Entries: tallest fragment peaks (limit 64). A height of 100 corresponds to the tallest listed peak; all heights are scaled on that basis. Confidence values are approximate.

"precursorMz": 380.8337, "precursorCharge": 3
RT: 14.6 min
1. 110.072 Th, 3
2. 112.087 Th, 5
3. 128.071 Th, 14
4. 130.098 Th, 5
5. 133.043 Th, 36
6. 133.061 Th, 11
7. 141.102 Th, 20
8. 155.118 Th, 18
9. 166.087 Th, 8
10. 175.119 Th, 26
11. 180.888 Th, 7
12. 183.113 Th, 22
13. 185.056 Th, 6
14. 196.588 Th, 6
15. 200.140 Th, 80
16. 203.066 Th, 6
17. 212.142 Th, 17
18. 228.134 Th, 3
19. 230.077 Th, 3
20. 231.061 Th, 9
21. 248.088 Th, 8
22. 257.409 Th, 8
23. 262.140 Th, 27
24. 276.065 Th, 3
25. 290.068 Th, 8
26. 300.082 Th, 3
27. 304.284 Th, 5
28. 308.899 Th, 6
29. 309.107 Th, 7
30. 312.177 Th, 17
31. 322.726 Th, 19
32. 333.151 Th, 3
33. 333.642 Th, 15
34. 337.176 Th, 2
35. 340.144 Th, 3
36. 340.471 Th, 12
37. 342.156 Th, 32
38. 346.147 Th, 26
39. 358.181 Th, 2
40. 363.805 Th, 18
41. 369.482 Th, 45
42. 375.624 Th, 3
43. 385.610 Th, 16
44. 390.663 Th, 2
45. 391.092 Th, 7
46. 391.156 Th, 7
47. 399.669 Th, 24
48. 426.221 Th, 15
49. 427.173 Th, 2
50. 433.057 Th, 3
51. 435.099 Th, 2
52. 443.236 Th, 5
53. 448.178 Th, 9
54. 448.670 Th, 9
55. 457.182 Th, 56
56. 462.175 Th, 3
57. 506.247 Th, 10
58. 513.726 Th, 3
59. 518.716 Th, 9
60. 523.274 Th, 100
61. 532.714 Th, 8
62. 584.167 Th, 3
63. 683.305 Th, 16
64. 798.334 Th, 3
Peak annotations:
ion	m/z
y1	175.119
y2	312.177
y3	426.221
y4	523.274
y4²⁺	262.140
y5	683.305
y5²⁺	342.156
y6	798.334
y6²⁺	399.669
y7²⁺	457.182
y8²⁺	513.726
b2	228.134
y4-NH3	506.247
y5-NH3²⁺	333.642
y6-H2O²⁺	390.663
y6-NH3²⁺	391.156
y7-H2O²⁺	448.178
y7-NH3²⁺	448.670
a2	200.140
int DD-CO	203.066
int DD	231.061
int DC[Carbamidomethyl]	276.065
int DDC[Carbamidomethyl]	391.092
imm(H)	110.072
imm(R-NH3)	112.087
imm(C(cam))	133.043
Candidate peptides:
1. NIDDC[Carbamidomethyl]PNHR, probability 99%
Modified residues: carbamidomethylation on C5
Chemical formula: C44H69N17O17S
Theoretical neutral mass: 1139.4778 Da
Precursor mass error: +1.3 ppm
Cleavages seen: 8 of 8
Taxon: Homo sapiens
Order taken from the database: none

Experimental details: The sample analysed here came from Homo sapiens. The sample: strain: U2OS; material: cells; method: Q Exactive HF; fraction: F0. The peptides result from digestion with trypsin. Fragmentation = HCD.